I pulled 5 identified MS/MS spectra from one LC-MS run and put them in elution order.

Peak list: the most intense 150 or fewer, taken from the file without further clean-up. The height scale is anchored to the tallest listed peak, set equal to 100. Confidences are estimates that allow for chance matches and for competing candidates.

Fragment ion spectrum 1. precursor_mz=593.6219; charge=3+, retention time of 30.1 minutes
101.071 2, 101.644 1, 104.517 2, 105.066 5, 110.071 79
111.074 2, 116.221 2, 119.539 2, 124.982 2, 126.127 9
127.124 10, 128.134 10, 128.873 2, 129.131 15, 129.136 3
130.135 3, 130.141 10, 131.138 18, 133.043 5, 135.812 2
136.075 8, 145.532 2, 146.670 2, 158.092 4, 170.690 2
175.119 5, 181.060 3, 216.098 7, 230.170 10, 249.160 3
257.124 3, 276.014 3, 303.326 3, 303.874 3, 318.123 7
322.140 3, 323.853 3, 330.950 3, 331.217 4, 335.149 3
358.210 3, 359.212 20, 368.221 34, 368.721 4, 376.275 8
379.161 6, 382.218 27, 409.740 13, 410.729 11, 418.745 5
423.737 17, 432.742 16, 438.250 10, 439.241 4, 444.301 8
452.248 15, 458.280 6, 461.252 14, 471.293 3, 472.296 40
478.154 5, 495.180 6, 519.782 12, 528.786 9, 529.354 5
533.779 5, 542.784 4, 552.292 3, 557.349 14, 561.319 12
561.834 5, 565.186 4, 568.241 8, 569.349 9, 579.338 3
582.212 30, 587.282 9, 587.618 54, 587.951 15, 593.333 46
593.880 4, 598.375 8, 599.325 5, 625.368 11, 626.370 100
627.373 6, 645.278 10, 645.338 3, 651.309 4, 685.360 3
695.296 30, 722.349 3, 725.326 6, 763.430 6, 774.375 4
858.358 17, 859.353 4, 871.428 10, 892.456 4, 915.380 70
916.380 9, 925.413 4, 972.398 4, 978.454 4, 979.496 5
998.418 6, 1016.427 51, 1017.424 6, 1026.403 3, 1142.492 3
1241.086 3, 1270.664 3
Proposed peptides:
  [TMT6plex]-ELPGHTGYLSC[Carbamidomethyl]C[Carbamidomethyl]R (prob. 0.99)
Fragment assignments:
175.119  y_1
335.149  y_2
495.180  y_3
582.212  y_4
695.296  y_5
858.358  y_6
915.380  y_7
1016.427  y_8
359.212  b_1
472.296  b_2
569.349  b_3
626.370  b_4
763.430  b_5
382.218  b_5²⁺
432.742  b_6²⁺
461.252  b_7²⁺
542.784  b_8²⁺
599.325  b_9²⁺
158.092  y_1-NH3
318.123  y_2-NH3
478.154  y_3-NH3
565.186  y_4-NH3
998.418  y_8-H2O
568.241  y_9-H2O²⁺
645.278  y_11-H2O²⁺
423.737  b_6-H2O²⁺
452.248  b_7-H2O²⁺
533.779  b_8-H2O²⁺
331.217  a_1
444.301  a_2
598.375  a_4
587.618  prec-H2O³⁺
322.140  int TGY
110.071  imm. H
133.043  imm. C(cam)
136.075  imm. Y
230.170  tag ion
126.127  reporter
127.124  reporter
128.134  reporter
129.131  reporter
129.136  reporter
130.135  reporter
130.141  reporter
131.138  reporter
111.074  imm. H 13C
587.951  prec-H2O³⁺ 13C
627.373  b_4 13C
916.380  y_7 13C
1017.424  y_8 13C

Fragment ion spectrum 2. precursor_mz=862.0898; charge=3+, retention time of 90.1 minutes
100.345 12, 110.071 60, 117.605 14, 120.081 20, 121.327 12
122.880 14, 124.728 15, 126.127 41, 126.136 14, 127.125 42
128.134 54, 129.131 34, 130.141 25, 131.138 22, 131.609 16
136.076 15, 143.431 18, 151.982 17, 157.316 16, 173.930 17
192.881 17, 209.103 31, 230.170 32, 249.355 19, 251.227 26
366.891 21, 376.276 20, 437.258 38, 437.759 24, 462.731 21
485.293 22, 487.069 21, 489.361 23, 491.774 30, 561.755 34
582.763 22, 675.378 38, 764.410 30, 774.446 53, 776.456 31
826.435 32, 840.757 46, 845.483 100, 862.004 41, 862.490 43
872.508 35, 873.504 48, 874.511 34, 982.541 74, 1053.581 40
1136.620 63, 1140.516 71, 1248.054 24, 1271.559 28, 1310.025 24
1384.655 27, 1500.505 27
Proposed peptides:
  [TMT6plex]-TVYGGGC[Carbamidomethyl]SEMLM[Oxidation]AHAVTQLASR (prob. 0.85)
Fragment assignments:
675.378  y_6
774.446  y_7
845.483  y_8
982.541  y_9
491.774  y_9²⁺
1053.581  y_10
764.410  b_6
1140.516  b_9
1271.559  b_10
1136.620  y_11-CH4SO
840.757  prec-CH4SO³⁺
110.071  imm. H
136.076  imm. Y
230.170  tag ion
126.127  reporter
126.136  reporter
127.125  reporter
128.134  reporter
129.131  reporter
130.141  reporter
131.138  reporter

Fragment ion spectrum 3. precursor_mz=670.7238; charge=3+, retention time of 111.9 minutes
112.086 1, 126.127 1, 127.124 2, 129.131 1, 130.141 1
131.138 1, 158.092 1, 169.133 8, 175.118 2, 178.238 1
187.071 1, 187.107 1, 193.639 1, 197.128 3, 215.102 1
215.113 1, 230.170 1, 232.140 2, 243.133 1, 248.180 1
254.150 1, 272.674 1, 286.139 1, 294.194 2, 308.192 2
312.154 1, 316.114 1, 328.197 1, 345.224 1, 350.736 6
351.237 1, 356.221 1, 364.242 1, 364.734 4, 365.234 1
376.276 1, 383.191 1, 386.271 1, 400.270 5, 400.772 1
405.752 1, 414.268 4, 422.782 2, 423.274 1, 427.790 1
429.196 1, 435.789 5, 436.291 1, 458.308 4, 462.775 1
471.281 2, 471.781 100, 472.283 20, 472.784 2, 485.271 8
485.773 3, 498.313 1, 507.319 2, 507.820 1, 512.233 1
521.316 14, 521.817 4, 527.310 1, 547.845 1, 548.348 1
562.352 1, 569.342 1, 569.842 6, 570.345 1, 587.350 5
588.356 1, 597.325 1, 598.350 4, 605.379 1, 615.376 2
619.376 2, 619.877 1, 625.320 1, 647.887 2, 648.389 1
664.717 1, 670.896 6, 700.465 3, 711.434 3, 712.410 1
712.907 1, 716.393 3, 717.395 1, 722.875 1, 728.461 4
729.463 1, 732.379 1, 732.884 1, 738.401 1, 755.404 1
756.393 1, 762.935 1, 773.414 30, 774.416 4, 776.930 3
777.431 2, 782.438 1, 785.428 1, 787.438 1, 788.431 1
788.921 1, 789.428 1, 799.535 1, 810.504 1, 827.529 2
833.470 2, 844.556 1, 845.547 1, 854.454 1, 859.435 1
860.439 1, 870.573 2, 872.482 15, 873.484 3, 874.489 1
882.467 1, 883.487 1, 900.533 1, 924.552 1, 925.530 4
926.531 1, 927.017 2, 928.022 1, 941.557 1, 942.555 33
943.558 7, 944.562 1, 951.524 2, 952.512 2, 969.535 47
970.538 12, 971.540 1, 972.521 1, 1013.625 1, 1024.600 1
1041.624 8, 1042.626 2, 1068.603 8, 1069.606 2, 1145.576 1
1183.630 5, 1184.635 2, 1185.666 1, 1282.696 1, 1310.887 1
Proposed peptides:
  [TMT6plex]-RTGAIVDVPVGEELLGR (prob. 0.99)
Fragment assignments:
175.118  y_1
232.140  y_2
345.224  y_3
458.308  y_4
587.350  y_5
716.393  y_6
773.414  y_7
872.482  y_8
969.535  y_9
485.271  y_9²⁺
1068.603  y_10
1183.630  y_11
1282.696  y_12
386.271  b_1
193.639  b_1²⁺
272.674  b_3²⁺
615.376  b_4
308.192  b_4²⁺
728.461  b_5
364.734  b_5²⁺
827.529  b_6
414.268  b_6²⁺
942.555  b_7
471.781  b_7²⁺
1041.624  b_8
521.316  b_8²⁺
569.842  b_9²⁺
619.376  b_10²⁺
647.887  b_11²⁺
712.410  b_12²⁺
776.930  b_13²⁺
833.470  b_14²⁺
158.092  y_1-NH3
215.113  y_2-NH3
328.197  y_3-NH3
569.342  y_5-H2O
755.404  y_7-H2O
756.393  y_7-NH3
951.524  y_9-H2O
952.512  y_9-NH3
527.310  b_3-NH3
598.350  b_4-NH3
711.434  b_5-NH3
356.221  b_5-NH3²⁺
810.504  b_6-NH3
405.752  b_6-NH3²⁺
924.552  b_7-H2O
925.530  b_7-NH3
462.775  b_7-H2O²⁺
1024.600  b_8-NH3
700.465  a_5
799.535  a_6
1013.625  a_8
664.717  prec-H2O³⁺
169.133  int VP-CO
187.071  int GE
187.107  int VD-CO
197.128  int VP
215.102  int VD
243.133  int EL
254.150  int PVG
286.139  int VGE
312.154  int DVP
316.114  int GEE
383.191  int PVGE
429.196  int GEEL
512.233  int PVGEE
625.320  int PVGEEL
112.086  imm. R-NH3
230.170  tag ion
126.127  reporter
127.124  reporter
129.131  reporter
130.141  reporter
131.138  reporter
365.234  b_5²⁺ 13C
472.283  b_7²⁺ 13C
472.784  b_7²⁺ 13C2
485.773  y_9²⁺ 13C
521.817  b_8²⁺ 13C
570.345  b_9²⁺ 13C
588.356  y_5 13C
619.877  b_10²⁺ 13C
648.389  b_11²⁺ 13C
712.907  b_12²⁺ 13C
717.395  y_6 13C
729.463  b_5 13C
774.416  y_7 13C
777.431  b_13²⁺ 13C
873.484  y_8 13C
874.489  y_8 13C2
926.531  b_7-NH3 13C
943.558  b_7 13C
944.562  b_7 13C2
970.538  y_9 13C
971.540  y_9 13C2
1042.626  b_8 13C
1069.606  y_10 13C
1184.635  y_11 13C

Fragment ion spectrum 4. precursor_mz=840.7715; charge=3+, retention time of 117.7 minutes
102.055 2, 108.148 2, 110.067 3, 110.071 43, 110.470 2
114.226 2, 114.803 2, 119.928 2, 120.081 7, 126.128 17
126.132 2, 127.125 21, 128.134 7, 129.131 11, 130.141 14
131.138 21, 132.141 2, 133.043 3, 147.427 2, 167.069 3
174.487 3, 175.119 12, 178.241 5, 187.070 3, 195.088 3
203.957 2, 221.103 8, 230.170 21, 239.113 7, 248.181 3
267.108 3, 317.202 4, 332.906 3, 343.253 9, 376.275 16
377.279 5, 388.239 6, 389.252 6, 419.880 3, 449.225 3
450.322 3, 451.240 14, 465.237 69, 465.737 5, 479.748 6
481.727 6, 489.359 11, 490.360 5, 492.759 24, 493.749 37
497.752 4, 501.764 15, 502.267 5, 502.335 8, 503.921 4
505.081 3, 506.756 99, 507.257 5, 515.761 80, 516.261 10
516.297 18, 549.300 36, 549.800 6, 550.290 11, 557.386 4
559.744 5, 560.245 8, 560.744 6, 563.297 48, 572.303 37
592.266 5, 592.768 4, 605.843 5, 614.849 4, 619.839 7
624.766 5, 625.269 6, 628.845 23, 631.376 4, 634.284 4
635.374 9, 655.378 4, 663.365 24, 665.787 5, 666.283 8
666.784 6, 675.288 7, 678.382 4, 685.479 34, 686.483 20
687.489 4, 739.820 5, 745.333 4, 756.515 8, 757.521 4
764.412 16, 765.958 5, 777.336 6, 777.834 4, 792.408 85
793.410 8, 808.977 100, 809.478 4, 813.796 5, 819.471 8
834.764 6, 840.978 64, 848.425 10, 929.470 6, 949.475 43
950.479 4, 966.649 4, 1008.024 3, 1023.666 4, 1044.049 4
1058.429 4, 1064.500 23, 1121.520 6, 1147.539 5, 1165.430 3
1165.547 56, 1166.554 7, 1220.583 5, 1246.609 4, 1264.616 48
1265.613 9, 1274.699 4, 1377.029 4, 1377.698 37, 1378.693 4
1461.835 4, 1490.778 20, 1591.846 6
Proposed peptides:
  [TMT6plex]-SAQFEHTLLVTDTGC[Carbamidomethyl]EILTR (prob. 0.99)
Fragment assignments:
175.119  y_1
389.252  y_3
502.335  y_4
631.376  y_5
848.425  y_7
949.475  y_8
1064.500  y_9
1165.547  y_10
1264.616  y_11
1377.698  y_12
1490.778  y_13
1591.846  y_14
317.202  b_1
388.239  b_2
516.297  b_3
663.365  b_4
792.408  b_5
929.470  b_6
465.237  b_6²⁺
515.761  b_7²⁺
572.303  b_8²⁺
628.845  b_9²⁺
678.382  b_10²⁺
1147.539  y_10-H2O
1246.609  y_11-H2O
506.756  b_7-H2O²⁺
563.297  b_8-H2O²⁺
619.839  b_9-H2O²⁺
635.374  a_4
764.412  a_5
834.764  prec-H2O³⁺
221.103  int HT-H2O
239.113  int HT
267.108  int EH
102.055  imm. E
110.071  imm. H
120.081  imm. F
133.043  imm. C(cam)
230.170  tag ion
126.128  reporter
126.132  reporter
127.125  reporter
128.134  reporter
129.131  reporter
130.141  reporter
131.138  reporter
132.141  reporter 13C
465.737  b_6²⁺ 13C
507.257  b_7-H2O²⁺ 13C
516.261  b_7²⁺ 13C
793.410  b_5 13C
950.479  y_8 13C
1166.554  y_10 13C
1265.613  y_11 13C
1378.693  y_12 13C

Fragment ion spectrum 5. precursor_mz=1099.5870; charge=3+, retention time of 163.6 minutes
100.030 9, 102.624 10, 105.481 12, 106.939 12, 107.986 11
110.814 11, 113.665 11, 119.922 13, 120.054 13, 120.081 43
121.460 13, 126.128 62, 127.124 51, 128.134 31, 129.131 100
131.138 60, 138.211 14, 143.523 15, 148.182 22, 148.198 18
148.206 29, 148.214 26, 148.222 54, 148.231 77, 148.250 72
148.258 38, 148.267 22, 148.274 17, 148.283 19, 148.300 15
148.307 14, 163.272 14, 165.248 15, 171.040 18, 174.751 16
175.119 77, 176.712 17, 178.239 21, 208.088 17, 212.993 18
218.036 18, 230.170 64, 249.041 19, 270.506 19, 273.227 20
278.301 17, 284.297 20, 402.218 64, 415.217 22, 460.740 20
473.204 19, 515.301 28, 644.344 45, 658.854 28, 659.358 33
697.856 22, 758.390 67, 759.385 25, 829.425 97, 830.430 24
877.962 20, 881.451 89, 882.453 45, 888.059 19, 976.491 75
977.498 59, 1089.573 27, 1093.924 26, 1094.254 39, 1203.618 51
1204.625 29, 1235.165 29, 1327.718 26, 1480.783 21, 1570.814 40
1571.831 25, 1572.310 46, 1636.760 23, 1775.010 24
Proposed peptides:
  [TMT6plex]-GDLENAFLNLVQC[Carbamidomethyl]IQNK[TMT6plex]PLYFADR (prob. 0.90)
Fragment assignments:
175.119  y_1
881.451  y_7
402.218  b_2
515.301  b_3
644.344  b_4
758.390  b_5
829.425  b_6
976.491  b_7
1089.573  b_8
1203.618  b_9
120.081  imm. F
230.170  tag ion
126.128  reporter
127.124  reporter
128.134  reporter
129.131  reporter
131.138  reporter
830.430  b_6 13C
882.453  y_7 13C
977.498  b_7 13C
1204.625  b_9 13C

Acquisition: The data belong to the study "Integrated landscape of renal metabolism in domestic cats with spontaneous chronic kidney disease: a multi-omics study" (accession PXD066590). Species: Felis catus. Sample conditions: material: kidney medulla. Proteins were proteolysed with trypsin. The mass spectrometer was Orbitrap Fusion Lumos.